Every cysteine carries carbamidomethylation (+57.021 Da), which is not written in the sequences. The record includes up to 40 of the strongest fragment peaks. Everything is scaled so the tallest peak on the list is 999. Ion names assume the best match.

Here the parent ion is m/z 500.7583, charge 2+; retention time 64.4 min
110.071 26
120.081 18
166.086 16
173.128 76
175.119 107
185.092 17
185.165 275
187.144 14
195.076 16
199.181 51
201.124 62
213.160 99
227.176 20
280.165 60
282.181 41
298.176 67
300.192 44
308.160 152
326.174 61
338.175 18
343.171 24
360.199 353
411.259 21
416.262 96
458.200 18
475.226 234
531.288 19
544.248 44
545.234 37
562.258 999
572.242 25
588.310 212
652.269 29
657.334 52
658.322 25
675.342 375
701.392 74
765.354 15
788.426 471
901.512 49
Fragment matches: 173.128 (internal-LS-28), 175.119 (y(1)), 185.092 (a(2)), 195.076 (b(2)-18), 199.181 (internal-IL-28), 201.124 (internal-LS), 227.176 (internal-IL), 298.176 (a(3)), 308.160 (b(3)-18), 326.174 (b(3)), 338.175 (y(6)^2+), 343.171 (y(3)-17), 360.199 (y(3)), 458.200 (y(4)-17), 475.226 (y(4)), 544.248 (y(5)-18), 545.234 (y(5)-17), 562.258 (y(5)), 657.334 (y(6)-18), 658.322 (y(6)-17), 675.342 (y(6)), 788.426 (y(7))
What it could be:
  [Gln->pyro-Glu]-QTILSDGQR (99%)
Precursor error: +3.5 ppm
Intensity explained: 74%
Backbone bonds with an ion: 6 of 8
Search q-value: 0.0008
From protein: Uncharacterized protein (RvY_14745-1, A0A1D1VSF0)
Residues: 150-158
Taxon: Ramazzottius varieornatus
Measured neutral mass: 999.502 Da
Order not shown by the fragments: Q1-T2, G7-Q8
Looks chimeric with: VLSIGDGIAR/2 at m/z 500.79, with 213.160 (b(2)), 300.192 (b(3)), 416.262 (y(4)), 531.288 (y(5)), 588.310 (y(6)), 701.392 (y(7)), 901.512 (y(9))

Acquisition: Organisms in this study: Ramazzottius varieornatus and Hypsibius exemplaris. Recorded for this sample: material: storage cells; treatment: starved 48 h. Protein cleavage by trypsin. Fragmentation: HCD; instrument: Orbitrap Exploris 480.